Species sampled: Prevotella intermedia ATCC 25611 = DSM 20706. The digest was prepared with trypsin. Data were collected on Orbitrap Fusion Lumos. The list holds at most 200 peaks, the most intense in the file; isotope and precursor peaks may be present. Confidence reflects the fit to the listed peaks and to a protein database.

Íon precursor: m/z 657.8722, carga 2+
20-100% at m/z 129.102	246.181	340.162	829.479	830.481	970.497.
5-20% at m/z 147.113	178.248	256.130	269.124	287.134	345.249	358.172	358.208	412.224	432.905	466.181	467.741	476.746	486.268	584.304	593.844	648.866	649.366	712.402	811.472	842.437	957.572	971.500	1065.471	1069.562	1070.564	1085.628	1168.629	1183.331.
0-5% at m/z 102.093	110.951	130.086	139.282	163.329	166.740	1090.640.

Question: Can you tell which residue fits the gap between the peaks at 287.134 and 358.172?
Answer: The gap amounts to 71.038; the matching residue is alanine (A) at residue mass 71.037.

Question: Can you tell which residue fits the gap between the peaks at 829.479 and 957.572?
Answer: Subtraction gives 128.093, which matches the residue mass of lysine (K) (128.095).

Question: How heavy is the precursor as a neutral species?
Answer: The m/z less the proton mass (1.00728), all multiplied by 2, is 1313.730 Da.

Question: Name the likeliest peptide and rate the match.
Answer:
* AGTGAKPTASQVVK 0.99

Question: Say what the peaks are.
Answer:
y1	147.113
y2	246.181
y3	345.249
y8	829.479
y9	957.572
y11	1085.628
y12^2+	593.844
b4	287.134
b5	358.172
b6	486.268
b10	842.437
b11	970.497
b12	1069.562
b13	1168.629
y1-18	129.102
y1-17	130.086
y8-18	811.472
b4-18	269.124
b5-18	340.162
b11-18^2+	476.746
precursor-18^2+	648.866
int. TGAK	358.208
int. PTASQV	584.304
y8 isotope	830.481
b11 isotope	971.500
b12 isotope	1070.564

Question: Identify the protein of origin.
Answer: Peptidyl-prolyl cis-trans isomerase (CUC04_07050, A0A2G9IHC6), residues 194 to 207; it is shared, with other genes numbering 11.

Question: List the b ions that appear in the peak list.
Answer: b4, b5, b6, b10, b11, b12 and b13.